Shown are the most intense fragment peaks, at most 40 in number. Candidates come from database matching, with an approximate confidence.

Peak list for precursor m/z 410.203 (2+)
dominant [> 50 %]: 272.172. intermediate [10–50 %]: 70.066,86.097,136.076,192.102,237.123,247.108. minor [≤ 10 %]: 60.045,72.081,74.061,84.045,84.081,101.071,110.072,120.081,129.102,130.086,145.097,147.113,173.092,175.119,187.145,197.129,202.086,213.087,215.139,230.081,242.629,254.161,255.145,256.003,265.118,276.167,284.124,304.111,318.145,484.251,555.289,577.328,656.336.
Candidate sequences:
1) YTAPDPR (99%)
Modifications: none | Molecular formula: C36H54N10O12 | Calculated mass: 818.3923 Da | Share of listed intensity explained: 77% | Backbone bonds with an ion: 5 of 6 | Observed mass: 818.391 Da | Order taken from the database: P4-D5
Annotated peaks: 175.119 [y1], 272.172 [y2], 484.251 [y4], 242.629 [y4++], 555.289 [y5], 656.336 [y6], 265.118 [b2], 254.161 [y2-H2O], 255.145 [y2-NH3], 247.108 [b2-H2O], 318.145 [b3-H2O], 237.123 [a2], 145.097 [TA-CO internal], 173.092 [TA internal], 213.087 [PD internal], 284.124 [APD internal], 70.066 [imm P], 74.061 [imm T], 136.076 [imm Y]

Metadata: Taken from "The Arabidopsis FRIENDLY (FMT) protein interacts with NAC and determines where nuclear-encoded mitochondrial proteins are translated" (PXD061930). Organism(s): Arabidopsis thaliana. Sample conditions: material: seedlings; time: 8 days growth, 6 h biotin labelling; medium: liquid medium; extract: streptavidin-purified biotinylated proteins, on-bead trypsin digest. The protease used was trypsin. The peptides were measured on Q Exactive Plus.